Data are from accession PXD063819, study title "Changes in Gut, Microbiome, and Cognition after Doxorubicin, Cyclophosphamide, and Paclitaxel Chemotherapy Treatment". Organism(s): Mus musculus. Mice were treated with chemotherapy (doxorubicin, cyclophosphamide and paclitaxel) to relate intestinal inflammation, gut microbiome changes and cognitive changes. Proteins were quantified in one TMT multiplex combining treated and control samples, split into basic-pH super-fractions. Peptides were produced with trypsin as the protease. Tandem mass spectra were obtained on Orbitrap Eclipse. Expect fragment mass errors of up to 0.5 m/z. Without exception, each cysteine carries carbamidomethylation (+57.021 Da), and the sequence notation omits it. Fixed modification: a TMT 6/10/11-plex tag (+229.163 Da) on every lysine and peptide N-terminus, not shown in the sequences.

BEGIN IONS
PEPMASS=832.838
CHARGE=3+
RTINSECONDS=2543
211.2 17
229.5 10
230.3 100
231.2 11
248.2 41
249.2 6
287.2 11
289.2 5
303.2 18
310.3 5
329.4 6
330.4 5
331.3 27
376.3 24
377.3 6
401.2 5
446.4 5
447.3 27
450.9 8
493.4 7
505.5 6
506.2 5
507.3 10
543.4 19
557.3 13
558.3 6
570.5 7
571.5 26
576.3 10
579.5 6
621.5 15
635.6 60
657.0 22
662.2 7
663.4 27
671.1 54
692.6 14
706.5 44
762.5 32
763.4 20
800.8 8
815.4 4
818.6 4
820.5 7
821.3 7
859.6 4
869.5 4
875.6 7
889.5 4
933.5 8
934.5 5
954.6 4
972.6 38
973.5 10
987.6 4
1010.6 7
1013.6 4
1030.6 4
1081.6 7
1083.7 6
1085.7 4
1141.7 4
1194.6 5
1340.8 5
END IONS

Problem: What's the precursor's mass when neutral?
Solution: By the relation M = (m/z − 1.00728) × 3, M is 2495.492 Da.

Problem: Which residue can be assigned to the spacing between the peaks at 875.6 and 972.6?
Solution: Gap of 97.0 observed, consistent with residue mass 97.1 for proline (P).

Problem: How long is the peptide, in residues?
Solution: Length: 17 residues.

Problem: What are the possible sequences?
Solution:
  TPDKLQQAALPIVSEAK (99%)

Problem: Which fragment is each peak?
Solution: 303.2 a1, 331.3 b1, 376.3 y1, 377.3 y1+i, 447.3 y2, 450.9 b4(2+), 507.3 b5(2+), 543.4 b3 or y8(2+), 571.5 b6(2+), 576.3 y3, 635.6 b7(2+), 663.4 y4, 671.1 b8(2+), 706.5 b9(2+), 762.5 y5, 763.4 y5+i, 875.6 y6, 954.6 y7-18, 972.6 y7, 973.5 y7+i, 1013.6 b5, 1083.7 y16(2+), 1085.7 y8, 1141.7 b6, 1340.8 b8